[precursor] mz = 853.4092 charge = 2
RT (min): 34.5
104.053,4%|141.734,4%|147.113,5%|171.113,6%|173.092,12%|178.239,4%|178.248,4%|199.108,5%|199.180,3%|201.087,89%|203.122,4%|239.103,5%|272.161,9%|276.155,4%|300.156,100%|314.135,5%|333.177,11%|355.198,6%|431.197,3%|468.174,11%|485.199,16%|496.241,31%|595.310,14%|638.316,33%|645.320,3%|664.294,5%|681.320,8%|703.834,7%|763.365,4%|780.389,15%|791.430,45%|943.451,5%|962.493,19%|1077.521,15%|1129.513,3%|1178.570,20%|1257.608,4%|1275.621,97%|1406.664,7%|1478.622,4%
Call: AEVMPTDGNPVVYGEK
Posterior probability: 99%
Elemental formula: C74H116N18O26S
Calculated monoisotopic mass: 1704.8029 Da
Precursor error: +0.6 ppm
Intensity explained: 87%
Bonds covered: 12 of 15
Stretches of unproven order: A1-E2, G8-N9, P10-V11
Peak identities:
M immonium	104.053
y1	147.113
int(PT-28)	171.113
a2	173.092
int(PT)	199.108
b2	201.087
a3	272.161
y2	276.155
b3	300.156
int(PTD)	314.135
y3	333.177
b4	431.197
int(PTDGN)	485.199
y4	496.241
y5	595.310
y12^2	638.316
int(PVVYGE)	645.320
y13^2	703.834
y7	791.430
y9	962.493
y10	1077.521
y11	1178.570
y12-18	1257.608
y12	1275.621
y13	1406.664

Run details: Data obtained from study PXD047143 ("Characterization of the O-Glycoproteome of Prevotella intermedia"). The sample comes from Prevotella intermedia ATCC 25611 = DSM 20706. Experimental condition: strain: ATCC 25611. Protease: trypsin. Acquisition details: instrument Orbitrap Fusion Lumos, fragmentation HCD.